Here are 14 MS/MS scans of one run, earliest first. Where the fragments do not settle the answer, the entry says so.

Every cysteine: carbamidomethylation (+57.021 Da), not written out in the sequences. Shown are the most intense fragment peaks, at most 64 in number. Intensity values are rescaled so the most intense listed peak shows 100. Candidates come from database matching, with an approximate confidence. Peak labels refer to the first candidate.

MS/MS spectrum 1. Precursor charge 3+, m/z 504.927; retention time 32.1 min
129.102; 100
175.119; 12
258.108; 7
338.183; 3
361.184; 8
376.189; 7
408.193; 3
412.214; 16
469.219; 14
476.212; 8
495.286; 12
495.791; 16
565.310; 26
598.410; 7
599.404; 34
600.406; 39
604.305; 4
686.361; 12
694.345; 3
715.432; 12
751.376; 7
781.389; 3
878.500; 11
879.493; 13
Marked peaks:
mz,ion
565.310,y5+
175.119,y1+
781.389,y7+
694.345,y6+
338.183,y2+
Assignment: SKGKETTSEGAVYR, probability 90%
Formula: C63H105N19O24 | Protein match: DNA ligase (ligA, Q88F25) | Location: 422-435 | Observed mass: 1511.759 Da
Probable second peptide in the scan: AGEFKDGER (2+), giving b3+ 258.108, y3+ 361.184, y4+ 476.212, y5+ 604.305, y6+ 751.376

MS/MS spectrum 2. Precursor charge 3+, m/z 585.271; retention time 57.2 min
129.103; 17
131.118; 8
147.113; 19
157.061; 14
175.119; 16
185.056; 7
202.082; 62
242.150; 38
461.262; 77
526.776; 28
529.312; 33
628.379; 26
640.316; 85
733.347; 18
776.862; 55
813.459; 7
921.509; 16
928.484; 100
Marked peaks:
mz,ion
640.316,y12++
461.262,y8++
202.082,b2+
776.862,y15++
147.113,y1+
733.347,y14++
129.103,y1-H2O+
921.509,y8+
185.056,b2-NH3+
Assignment: SNSGEGGEDPSRYGTIK, probability 90%
Formula: C71H112N22O30 | Protein match: Glutamate synthase [NADPH] large chain (gltB, Q88CV4) | Location: 886-902 | Observed mass: 1752.791 Da
Probable second peptide in the scan: LQDGQVSAPVR (2+), giving y1+ 175.119, b2+ 242.150, y5+ 529.312, y6+ 628.379, y8+ 813.459, y9+ 928.484

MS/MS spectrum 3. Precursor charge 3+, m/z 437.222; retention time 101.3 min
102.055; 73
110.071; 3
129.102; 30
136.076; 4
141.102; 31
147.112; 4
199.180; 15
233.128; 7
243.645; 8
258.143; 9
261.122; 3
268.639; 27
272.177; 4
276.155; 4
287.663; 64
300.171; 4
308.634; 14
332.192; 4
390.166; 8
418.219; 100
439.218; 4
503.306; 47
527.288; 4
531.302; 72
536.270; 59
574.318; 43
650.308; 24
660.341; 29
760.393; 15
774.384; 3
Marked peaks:
mz,ion
418.219,b3+
102.055,immonium E
531.302,b4+
536.270,y4+
503.306,a4+
129.102,y1-H2O+
660.341,b5+
268.639,y4++
650.308,y5+
258.143,y2-H2O+
390.166,internal PYE
233.128,internal PY-CO
439.218,y3+
136.076,immonium Y
147.112,y1+
276.155,y2+
261.122,internal PY
774.384,b6+
Assignment: RFNIENPYEK, probability 99%
Formula: C59H88N16O18 | Protein match: Adenylosuccinate lyase (purB, Q88FR7) | Location: 396-405 | Observed mass: 1308.644 Da

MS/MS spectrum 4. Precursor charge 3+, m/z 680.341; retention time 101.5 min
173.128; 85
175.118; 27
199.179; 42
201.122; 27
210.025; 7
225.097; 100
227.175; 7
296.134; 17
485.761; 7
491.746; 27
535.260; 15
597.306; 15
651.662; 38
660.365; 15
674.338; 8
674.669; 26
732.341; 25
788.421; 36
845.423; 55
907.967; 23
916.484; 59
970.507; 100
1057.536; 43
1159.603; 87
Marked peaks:
mz,ion
225.097,b2+
970.507,y8+
845.423,b8+
1057.536,y9+
491.746,b9++
175.118,y1+
674.669,precursor-NH3+++
732.341,b7+
907.967,y16++
296.134,b3+
535.260,b10++
597.306,y5+
674.338,precursor-H2O+++
485.761,y8++
Assignment: SHAHDLAIHSPYIHLGDR, probability 90%
Formula: C90H135N29O26 | Protein match: Glycosyltransferase family 2 protein (PP_4939, Q88D88) | Location: 125-142 | Observed mass: 2038.001 Da
Probable second peptide in the scan: TVGSVQQELATAR (2+), giving b2+ 201.122, y6+ 660.365, y7+ 788.421, y8+ 916.484, y11+ 1159.603

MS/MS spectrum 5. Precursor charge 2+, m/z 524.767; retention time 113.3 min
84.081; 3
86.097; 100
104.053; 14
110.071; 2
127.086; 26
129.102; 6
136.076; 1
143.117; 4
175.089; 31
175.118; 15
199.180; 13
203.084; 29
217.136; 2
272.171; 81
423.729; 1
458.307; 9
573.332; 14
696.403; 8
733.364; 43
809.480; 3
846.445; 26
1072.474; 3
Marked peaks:
mz,ion
86.097,immonium L/I
733.364,y6+
175.089,a2+
203.084,b2+
846.445,y7+
175.118,y1+
573.332,y5+
104.053,immonium M
458.307,y4+
423.729,y7++
Assignment: AMICDAVLR, probability 99%
Formula: C43H77N13O13S2 | Protein match: Transcriptional regulator, TetR family (PP_3527, Q88H38) | Location: 211-219 | Observed mass: 1047.519 Da

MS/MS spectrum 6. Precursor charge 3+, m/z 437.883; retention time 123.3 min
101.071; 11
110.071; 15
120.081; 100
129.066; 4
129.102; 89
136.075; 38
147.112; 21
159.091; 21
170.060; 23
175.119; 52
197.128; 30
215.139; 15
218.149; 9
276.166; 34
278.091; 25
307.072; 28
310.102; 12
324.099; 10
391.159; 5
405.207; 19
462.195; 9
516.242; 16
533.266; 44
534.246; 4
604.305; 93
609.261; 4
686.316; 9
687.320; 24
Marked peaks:
mz,ion
120.081,immonium F
604.305,y5+
175.119,y1+
533.266,y4+
276.166,y2+
405.207,y3+
516.242,y4-NH3+
101.071,immonium Q
462.195,b5+
391.159,b4+
129.066,internal GA
609.261,b6+
Assignment: FGADAFVAQETR, probability 99%
Formula: C58H86N16O19 | Protein match: NADH-quinone oxidoreductase subunit C/D (nuoC, Q88FH5) | Location: 27-38 | Observed mass: 1310.627 Da

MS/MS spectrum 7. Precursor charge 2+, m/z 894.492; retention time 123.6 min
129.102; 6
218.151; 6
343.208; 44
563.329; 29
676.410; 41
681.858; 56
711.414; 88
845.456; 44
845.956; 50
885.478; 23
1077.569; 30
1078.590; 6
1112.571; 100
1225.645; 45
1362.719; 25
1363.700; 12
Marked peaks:
mz,ion
1112.571,y11+
711.414,y7+
681.858,y13++
1225.645,y12+
343.208,y3+
676.410,b7+
1077.569,b11+
563.329,b6+
1362.719,y13+
885.478,precursor-H2O++
Assignment: LGVGVHLGQTDGPLTPAR, probability 90%
Formula: C78H130N24O24 | Protein match: Thiamine-phosphate synthase (thiE, Q88DP1) | Location: 76-93 | Observed mass: 1786.969 Da

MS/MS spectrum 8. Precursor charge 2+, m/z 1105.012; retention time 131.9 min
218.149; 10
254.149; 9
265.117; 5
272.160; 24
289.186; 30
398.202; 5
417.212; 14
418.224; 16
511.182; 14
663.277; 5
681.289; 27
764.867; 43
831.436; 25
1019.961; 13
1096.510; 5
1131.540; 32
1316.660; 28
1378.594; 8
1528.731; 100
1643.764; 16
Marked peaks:
mz,ion
1528.731,y14+
764.867,y14++
1131.540,y10+
289.186,y3+
1316.660,y12+
681.289,b6+
831.436,y7+
272.160,b3+
418.224,y4+
1643.764,y15+
511.182,internal TYMD
417.212,b4-H2O+
1019.961,y18++
218.149,y2+
254.149,b3-H2O+
1378.594,b13+
265.117,internal TY
1096.510,precursor-NH3++
663.277,b6-H2O+
398.202,internal PDGK
Assignment: VATYMDPDGKGQDWNLEAAK, probability 99%
Formula: C96H145N25O33S | Protein match: Mannose/glucose ABC transporter, glucose-binding periplasmic protein (gtsA, Q88P38) | Location: 240-259 | Observed mass: 2208.009 Da

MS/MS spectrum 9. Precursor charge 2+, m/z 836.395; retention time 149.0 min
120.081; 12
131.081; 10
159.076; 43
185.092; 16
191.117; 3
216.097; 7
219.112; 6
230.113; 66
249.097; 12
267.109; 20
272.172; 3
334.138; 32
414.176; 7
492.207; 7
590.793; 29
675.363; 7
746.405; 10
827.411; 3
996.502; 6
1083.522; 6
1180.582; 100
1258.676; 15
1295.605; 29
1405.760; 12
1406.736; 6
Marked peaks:
mz,ion
1180.582,y11+
230.113,b3+
159.076,b2+
334.138,internal AFD
590.793,y11++
1295.605,y12+
185.092,internal PS
120.081,immonium F
131.081,a2+
746.405,y7+
492.207,b5+
675.363,y6+
1083.522,y10+
219.112,internal AF
996.502,y9+
191.117,internal AF-CO
Assignment: SAAFDPSSYATQLDAK, probability 99%
Formula: C73H110N18O27 | Protein match: tRNA/tmRNA (uracil-C(5))-methyltransferase (trmA, Q88E14) | Location: 2-17 | Observed mass: 1670.775 Da

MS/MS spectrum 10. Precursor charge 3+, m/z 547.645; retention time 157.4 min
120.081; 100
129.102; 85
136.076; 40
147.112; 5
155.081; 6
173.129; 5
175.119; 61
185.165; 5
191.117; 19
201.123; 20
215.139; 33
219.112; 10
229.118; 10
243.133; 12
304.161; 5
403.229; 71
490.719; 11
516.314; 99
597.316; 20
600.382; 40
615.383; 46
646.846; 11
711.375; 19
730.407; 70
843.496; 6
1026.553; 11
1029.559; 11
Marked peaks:
mz,ion
516.314,y4+
403.229,y3+
730.407,y6+
175.119,y1+
615.383,y5+
215.139,a2+
201.123,internal LD-CO
243.133,b2+
1029.559,y9+
1026.553,b9+
229.118,internal LD
843.496,y7+
304.161,y2+
Assignment: IEKLQGELDVLVER, probability 50%; else LEKLQGELDVLVER, probability 50%
Observed mass: 1639.913 Da

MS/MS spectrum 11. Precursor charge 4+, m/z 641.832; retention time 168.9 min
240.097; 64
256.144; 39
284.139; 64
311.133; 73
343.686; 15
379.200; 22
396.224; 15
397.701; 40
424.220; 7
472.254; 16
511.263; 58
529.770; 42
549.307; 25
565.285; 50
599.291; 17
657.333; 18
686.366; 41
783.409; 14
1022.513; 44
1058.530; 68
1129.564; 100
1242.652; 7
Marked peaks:
mz,ion
1129.564,y11+
311.133,b3-NH3+
1058.530,y10+
284.139,internal PW
240.097,b2-NH3+
511.263,b9-H2O++
565.285,y11++
1022.513,b9-NH3+
529.770,y10++
686.366,y6+
397.701,b7-H2O++
256.144,internal PW-CO
549.307,y5+
379.200,y3+
657.333,b6-H2O+
472.254,y9++
343.686,y6++
1242.652,y12+
424.220,b4-NH3+
Assignment: QQAIYAHLNPWIADGSIHAVTMK, probability 90%
Formula: C116H178N32O32S | Observed mass: 2563.299 Da

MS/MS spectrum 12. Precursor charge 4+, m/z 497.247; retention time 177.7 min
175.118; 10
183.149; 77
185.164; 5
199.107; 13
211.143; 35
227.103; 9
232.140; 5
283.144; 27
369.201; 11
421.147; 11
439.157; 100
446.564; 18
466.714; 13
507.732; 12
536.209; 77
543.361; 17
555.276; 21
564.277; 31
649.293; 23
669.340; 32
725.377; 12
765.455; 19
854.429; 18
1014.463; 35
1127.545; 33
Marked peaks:
mz,ion
439.157,b4+
183.149,internal PL-CO
536.209,b5+
211.143,internal PL
1014.463,y8+
1127.545,y9+
669.340,y11++
564.277,y9++
649.293,b6+
555.276,y4+
446.564,y11+++
854.429,y7+
725.377,y6+
507.732,y8++
369.201,y3+
421.147,b4-H2O+
175.118,y1+
232.140,y2+
Assignment: HADDPLPILCEGLWHGR, probability 99%
Formula: C88H132N26O25S | Protein match: dITP/XTP pyrophosphatase (PP_5100, Q88CT0) | Location: 128-144 | Observed mass: 1984.959 Da

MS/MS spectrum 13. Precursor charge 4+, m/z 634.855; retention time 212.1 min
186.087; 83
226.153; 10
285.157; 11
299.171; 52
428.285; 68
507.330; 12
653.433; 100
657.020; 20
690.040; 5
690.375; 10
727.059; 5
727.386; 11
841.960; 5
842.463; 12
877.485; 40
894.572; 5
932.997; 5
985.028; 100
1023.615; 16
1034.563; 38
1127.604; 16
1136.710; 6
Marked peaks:
mz,ion
985.028,y17++
653.433,y6+
186.087,internal GQ
428.285,y4+
299.171,internal LGQ
877.485,y15++
1034.563,y18++
657.020,y17+++
1023.615,y9+
507.330,internal PKPLA
285.157,internal GQV
690.375,y18+++ isotope
226.153,internal PK
1136.710,y10+
690.040,y18+++
841.960,y14++
932.997,y16-NH3++
894.572,y8+
Assignment: VALGQVSQAFDHFIELQPKPLAK, probability 90%
Formula: C118H186N30O32 | Protein match: Aconitate hydratase (acnA-I, Q88L24) | Location: 384-406 | Observed mass: 2535.391 Da

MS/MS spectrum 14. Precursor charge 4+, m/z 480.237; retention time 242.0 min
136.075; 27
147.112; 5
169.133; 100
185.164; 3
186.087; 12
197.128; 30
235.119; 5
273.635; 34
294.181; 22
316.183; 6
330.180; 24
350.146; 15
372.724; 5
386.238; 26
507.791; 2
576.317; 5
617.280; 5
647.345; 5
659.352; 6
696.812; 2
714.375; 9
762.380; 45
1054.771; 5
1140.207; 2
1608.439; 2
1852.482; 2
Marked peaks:
mz,ion
273.635,y4++
330.180,y5++
294.181,y2+
659.352,y5+
147.112,y1+
Assignment: DDQELAVIM[+15.9949]LDIDHFK, probability 90%
Formula: C84H132N20O29S | Observed mass: 1916.919 Da

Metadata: Taxonomy: Pseudomonas putida KT2440. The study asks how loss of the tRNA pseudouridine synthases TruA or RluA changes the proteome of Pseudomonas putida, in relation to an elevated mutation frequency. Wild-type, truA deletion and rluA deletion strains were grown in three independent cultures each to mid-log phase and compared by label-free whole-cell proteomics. Sample conditions: strain: PaW85 (KT2440 isogenic); material: whole cells; genotype: wild type; medium: M9 glucose + casamino acids; time: mid-log phase. Protein cleavage by trypsin. Data acquired on LTQ Orbitrap XL.